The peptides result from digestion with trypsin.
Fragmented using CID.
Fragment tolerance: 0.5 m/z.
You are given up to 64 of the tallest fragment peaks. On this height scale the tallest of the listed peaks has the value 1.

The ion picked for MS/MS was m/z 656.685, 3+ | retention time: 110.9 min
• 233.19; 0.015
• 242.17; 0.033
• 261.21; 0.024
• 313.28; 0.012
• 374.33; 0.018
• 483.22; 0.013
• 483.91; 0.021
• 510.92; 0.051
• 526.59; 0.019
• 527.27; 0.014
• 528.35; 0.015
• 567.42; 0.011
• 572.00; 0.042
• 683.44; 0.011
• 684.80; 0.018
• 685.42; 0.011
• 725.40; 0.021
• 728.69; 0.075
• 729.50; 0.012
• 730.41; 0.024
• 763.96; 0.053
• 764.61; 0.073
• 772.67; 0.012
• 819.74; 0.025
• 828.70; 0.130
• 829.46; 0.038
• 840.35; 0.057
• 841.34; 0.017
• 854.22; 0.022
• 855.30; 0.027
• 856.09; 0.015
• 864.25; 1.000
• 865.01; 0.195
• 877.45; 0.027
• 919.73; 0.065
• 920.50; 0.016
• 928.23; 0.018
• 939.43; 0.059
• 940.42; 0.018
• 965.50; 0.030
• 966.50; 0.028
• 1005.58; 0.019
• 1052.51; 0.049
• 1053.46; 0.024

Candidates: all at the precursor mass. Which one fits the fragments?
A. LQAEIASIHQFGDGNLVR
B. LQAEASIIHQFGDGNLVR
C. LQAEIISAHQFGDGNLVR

B. The number of matched b and y ions is 10 for A, 12 for B and 10 for C.

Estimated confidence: 99%
Fragment matches:
730.41 → y7
877.45 → y8
572.00 → y10²⁺
728.69 → y13²⁺
763.96 → y14²⁺
828.70 → y15²⁺
864.25 → y16²⁺
242.17 → b2
725.40 → b14-H2O²⁺